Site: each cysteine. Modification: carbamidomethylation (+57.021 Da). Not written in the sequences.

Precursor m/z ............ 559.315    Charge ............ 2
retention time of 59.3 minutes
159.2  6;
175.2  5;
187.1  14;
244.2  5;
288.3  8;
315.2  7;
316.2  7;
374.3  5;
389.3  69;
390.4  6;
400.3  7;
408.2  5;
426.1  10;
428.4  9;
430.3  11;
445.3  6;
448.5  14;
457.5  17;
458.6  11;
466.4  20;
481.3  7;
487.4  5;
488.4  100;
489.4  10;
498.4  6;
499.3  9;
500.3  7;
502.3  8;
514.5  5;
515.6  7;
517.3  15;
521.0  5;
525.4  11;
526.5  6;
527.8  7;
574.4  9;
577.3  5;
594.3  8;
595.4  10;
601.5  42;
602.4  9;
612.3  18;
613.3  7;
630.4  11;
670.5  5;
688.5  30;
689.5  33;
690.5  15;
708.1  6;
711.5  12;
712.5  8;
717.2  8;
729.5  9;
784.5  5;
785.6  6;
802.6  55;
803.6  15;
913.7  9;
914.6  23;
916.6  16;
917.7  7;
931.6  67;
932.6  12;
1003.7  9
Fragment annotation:
y1 +R	175.2
y2 +L	288.3
y3 +T	389.3
y4 +V	488.4
y5 +I	601.5
y6 +S	688.5
y7 +N	802.6
y8 +E	931.6
y8++	466.4
b2 +SV	187.1
b3 +E	316.2
b4 +N	430.3
b5 +S	517.3
b6 +I	630.4
b7 +V	729.5
y6-H2O	670.5
y7-H2O	784.5
y7-NH3	785.6
y8-NH3	914.6
y8-H2O++	457.5
b5-H2O	499.3
b7-H2O	711.5
a2	159.2
y3 M+1	390.4
y4 M+1	489.4
y5 M+1	602.4
y7 M+1	803.6
y8 M+1	932.6
ID: SVENSIVTLR - very strong
Calculated monoisotopic mass: 1116.6139 Da
Bonds covered: 8 of 9
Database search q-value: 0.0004
From protein: glycine--tRNA ligase (glyS, Q601Z0)
Protein positions: 420-429
Organism: Mesomycoplasma hyopneumoniae
Measured neutral mass: 1116.615 Da
Residues whose order the peaks leave open: S1-V2

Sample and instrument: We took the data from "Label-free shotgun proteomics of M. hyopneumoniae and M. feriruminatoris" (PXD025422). Organisms in this study: Mesomycoplasma hyopneumoniae 232 and Mycoplasma feriruminatoris. Sample conditions: strain: 232; material: cells; medium: Hayflick medium without glucose with 0.5% sodium pyruvate; time: 48 h growth. Protease: trypsin. Fragmentation: CID; instrument: LTQ Orbitrap Velos. Fragment masses are of low resolution, good to about 0.5 m/z.